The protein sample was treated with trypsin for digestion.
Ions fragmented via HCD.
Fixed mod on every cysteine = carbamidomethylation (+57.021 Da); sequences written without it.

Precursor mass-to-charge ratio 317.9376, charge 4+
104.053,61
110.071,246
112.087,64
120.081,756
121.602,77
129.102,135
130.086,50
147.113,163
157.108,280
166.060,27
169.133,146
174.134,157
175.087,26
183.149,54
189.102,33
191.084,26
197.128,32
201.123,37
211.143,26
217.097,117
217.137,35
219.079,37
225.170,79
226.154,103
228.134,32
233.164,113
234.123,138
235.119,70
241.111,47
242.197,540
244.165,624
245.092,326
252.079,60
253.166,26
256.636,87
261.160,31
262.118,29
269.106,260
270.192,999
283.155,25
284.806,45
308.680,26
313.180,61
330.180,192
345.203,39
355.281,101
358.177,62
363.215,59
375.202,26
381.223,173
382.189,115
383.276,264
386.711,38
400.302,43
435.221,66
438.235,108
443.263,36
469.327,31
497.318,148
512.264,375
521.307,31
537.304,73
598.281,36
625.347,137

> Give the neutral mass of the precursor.
1267.721 Da, i.e. (m/z − 1.00728) × 4.

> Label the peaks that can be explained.
y1 +K = 147.113; y2 +P = 244.165; y3 +H = 381.223; y4 +M = 512.264; y4 2+ = 256.636; y5 +L = 625.347; y5 2+ = 313.180; y6 2+ +F = 386.711; b2 +RI = 270.192; b3 +L = 383.276; b4 +N = 497.318; y1-H2O = 129.102; y1-NH3 = 130.086; y2-H2O = 226.154; y3-H2O = 363.215; y7-NH3 2+ = 435.221; b2-NH3 = 253.166; a2 = 242.197; a3 = 355.281; a4 = 469.327; LN internal = 228.134; FL-CO internal = 233.164; NF-CO internal = 234.123; HP internal = 235.119; MH-CO internal = 241.111; FL internal = 261.160; NF internal = 262.118; MH internal = 269.106; LNF internal = 375.202; LMH internal = 382.189; immonium M = 104.053; immonium H = 110.071; immonium R-NH3 = 112.087; immonium F = 120.081

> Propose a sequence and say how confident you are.
RILNFLMHPK
Chance of being right: 99%

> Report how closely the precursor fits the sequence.
Error -0.8 ppm vs. calculated m/z 317.9379.

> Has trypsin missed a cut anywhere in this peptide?
Yes, 1: after R1.

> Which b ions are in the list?
b2, b3 and b4.

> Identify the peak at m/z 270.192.
m/z 270.192, ion b2, the first 2 residues (RI), charge 1+.